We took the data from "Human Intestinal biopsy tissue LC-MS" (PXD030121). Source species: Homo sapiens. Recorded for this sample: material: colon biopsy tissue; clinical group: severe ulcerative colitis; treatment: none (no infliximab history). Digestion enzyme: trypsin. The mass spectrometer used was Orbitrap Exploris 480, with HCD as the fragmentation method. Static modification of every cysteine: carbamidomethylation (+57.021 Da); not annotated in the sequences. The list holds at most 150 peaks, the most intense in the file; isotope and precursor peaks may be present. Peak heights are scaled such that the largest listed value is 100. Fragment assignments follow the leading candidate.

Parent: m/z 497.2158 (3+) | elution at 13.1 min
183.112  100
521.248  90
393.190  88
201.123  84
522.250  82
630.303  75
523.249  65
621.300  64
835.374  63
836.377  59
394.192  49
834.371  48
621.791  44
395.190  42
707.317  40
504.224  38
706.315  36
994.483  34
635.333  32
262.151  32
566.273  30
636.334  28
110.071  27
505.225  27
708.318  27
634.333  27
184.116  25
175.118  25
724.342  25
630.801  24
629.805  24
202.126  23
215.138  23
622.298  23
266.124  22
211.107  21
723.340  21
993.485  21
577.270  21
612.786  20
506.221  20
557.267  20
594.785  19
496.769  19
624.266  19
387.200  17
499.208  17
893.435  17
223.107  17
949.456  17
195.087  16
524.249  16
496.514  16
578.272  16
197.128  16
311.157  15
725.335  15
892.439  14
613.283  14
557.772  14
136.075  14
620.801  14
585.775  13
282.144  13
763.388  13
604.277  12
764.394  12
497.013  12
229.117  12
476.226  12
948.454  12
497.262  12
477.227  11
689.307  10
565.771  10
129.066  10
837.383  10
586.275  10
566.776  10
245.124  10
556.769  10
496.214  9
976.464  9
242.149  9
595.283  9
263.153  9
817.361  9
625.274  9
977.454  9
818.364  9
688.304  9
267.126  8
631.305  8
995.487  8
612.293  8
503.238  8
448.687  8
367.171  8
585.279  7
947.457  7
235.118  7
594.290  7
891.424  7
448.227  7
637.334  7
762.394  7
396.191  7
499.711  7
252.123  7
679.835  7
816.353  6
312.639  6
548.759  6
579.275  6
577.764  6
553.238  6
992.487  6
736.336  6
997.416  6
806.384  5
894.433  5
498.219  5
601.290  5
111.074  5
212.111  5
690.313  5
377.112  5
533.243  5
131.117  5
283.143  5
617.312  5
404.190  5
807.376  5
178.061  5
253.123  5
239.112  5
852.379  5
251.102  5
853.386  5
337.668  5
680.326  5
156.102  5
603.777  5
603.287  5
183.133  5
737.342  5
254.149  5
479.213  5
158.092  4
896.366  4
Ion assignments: 110.071 (immonium H); 111.074 (immonium H isotope); 136.075 (immonium Y); 158.092 (y(1)-NH3); 175.118 (y(1)); 215.138 (a(2)); 311.157 (y(5)^2); 387.200 (y(3)); 448.687 (y(7)^2); 499.208 (y(8)^2); 499.711 (y(8)^2 isotope); 604.277 (y(5)-NH3); 621.300 (y(5)); 622.298 (y(5) isotope); 624.266 (y(10)^2); 736.336 (y(6)); 737.342 (y(6) isotope); 896.366 (y(7)); 997.416 (y(8))
Candidates, best first:
1) EISYTCDPHPDR: highly likely
Molecular formula: C62H92N18O23S
Explained intensity: 11%
Source protein: Complement receptor type 1 (CR1, P17927)
Taxon: Homo sapiens
Probably co-isolated: EVAGHTEQLQMSR, charge 3, m/z 495.91; its peaks: 229.117 (b(2)); 262.151 (y(2)); 393.190 (y(3)); 521.248 (y(4)); 595.283 (b(6)); 634.333 (y(5)); 762.394 (y(6)); 852.379 (b(8)); 992.487 (y(8))